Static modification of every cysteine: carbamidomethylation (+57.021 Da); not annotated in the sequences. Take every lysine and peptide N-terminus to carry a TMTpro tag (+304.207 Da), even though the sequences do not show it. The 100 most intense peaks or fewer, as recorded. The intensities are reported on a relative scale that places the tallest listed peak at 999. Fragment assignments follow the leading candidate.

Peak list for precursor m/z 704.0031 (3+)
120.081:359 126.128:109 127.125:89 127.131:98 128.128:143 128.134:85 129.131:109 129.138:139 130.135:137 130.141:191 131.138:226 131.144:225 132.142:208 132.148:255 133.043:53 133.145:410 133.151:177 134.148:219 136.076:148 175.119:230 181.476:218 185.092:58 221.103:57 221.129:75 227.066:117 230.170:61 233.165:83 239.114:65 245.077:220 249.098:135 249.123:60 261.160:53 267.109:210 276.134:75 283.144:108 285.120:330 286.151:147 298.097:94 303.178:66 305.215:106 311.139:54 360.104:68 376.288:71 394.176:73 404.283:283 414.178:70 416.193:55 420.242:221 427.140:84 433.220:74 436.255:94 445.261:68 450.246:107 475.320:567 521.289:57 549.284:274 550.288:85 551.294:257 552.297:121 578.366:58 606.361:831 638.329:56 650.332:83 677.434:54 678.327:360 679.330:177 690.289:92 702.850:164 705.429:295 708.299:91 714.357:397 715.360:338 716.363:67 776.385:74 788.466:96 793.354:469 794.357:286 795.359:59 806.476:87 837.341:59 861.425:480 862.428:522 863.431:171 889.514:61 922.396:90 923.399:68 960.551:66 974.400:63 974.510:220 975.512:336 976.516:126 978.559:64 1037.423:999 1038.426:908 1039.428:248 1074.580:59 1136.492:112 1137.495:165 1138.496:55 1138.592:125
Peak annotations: y1 +R (175.119); y2 +Q (303.178); y3 +F (450.246); y4 +T (551.294); y5 +Y (714.357); y6 +F (861.425); y7 +L (974.510); b1 +D (420.242); b2 +E (549.284); b3 +E (678.327); b4 +D (793.354); b5 +E (922.396); b6 +D (1037.423); b7 +V (1136.492); y2-17 (286.151); y3-17 (433.220); a2 (521.289); a3 (650.332); internal-TF-28 (221.129); internal-ED-18 (227.066); internal-LF-28 (233.165); internal-ED (245.077); internal-TF (249.123); internal-LF (261.160); internal-FQ (276.134); internal-FY-28 (283.144); internal-FY (311.139); internal-DED (360.104); Imm-F (120.081); Imm-Y (136.076); cleaved tag (305.215); reporter (126.128); reporter (127.125); reporter (127.131); reporter (128.128); reporter (128.134); reporter (129.131); reporter (129.138); reporter (130.135); reporter (130.141); reporter (131.138); reporter (131.144); reporter (132.142); reporter (132.148); reporter (133.145); reporter (133.151); reporter (134.148); b2 iso1 (550.288); y4 iso1 (552.297); b3 iso1 (679.330); y5 iso1 (715.360); y5 iso2 (716.363); b4 iso1 (794.357); b4 iso2 (795.359); y6 iso1 (862.428); y6 iso2 (863.431); b5 iso1 (923.399); b6 iso1 (1038.426); b6 iso2 (1039.428)
Best candidate: DEEDEDVLFYTFQR - confident, 99%
Calculated monoisotopic mass: 2108.9863 Da
Observed mass: 2108.987 Da
Order not shown by the fragments: none

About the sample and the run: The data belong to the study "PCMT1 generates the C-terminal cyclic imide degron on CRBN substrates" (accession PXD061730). Species listed for the study: Homo sapiens and Mus musculus. Conditions of this sample: run type: fraction series; material: hippocampus; tmt channels: wild type and Crbn knockout mice (4 each); fraction: 10. For digestion, trypsin was used. Acquired on Orbitrap Eclipse with HCD.